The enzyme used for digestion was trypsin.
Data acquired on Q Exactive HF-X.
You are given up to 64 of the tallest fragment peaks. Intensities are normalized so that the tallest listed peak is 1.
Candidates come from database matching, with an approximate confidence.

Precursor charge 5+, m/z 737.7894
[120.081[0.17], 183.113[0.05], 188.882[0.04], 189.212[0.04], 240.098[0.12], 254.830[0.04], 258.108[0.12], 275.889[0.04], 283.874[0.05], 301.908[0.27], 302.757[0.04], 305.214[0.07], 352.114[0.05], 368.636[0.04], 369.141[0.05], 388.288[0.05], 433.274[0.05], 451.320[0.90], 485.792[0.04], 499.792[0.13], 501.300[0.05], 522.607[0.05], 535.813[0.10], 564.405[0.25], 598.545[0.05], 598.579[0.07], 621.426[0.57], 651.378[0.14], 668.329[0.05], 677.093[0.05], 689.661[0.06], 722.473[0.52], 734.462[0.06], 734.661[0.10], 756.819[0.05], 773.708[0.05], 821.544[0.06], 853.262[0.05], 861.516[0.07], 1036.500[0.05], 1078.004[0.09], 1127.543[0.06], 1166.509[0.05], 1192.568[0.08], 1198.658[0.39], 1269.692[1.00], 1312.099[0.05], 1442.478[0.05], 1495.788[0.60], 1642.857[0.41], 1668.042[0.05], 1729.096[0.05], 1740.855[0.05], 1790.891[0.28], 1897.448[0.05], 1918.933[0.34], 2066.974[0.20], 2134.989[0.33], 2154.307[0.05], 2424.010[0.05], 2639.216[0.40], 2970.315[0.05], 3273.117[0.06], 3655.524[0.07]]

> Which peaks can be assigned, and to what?
y1 (451.320) | y2 (564.405) | y3 (621.426) | y4 (722.473) | y5 (821.544) | b1 (433.274) | b3 (651.378) | b5 (861.516) | b6++ (499.792) | b8 (1198.658) | b9 (1269.692) | b11 (1495.788) | b12 (1642.857) | b14 (1918.933) | b16-H2O (2134.989) | internal EQ-H2O (240.098) | internal EQ (258.108) | immonium F (120.081) | whole tag (305.214)

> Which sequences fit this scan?
  [+304.2071]-QFAPIHAEAPEFM[+15.9949]EM[+15.9949]SVEQEILVTGIK[+304.2071] (confidence 0.99)

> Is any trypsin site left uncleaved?
No missed sites.

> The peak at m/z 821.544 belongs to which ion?
It is y5 at m/z 821.544: the last 5 residues (VTGIK), charge 1+.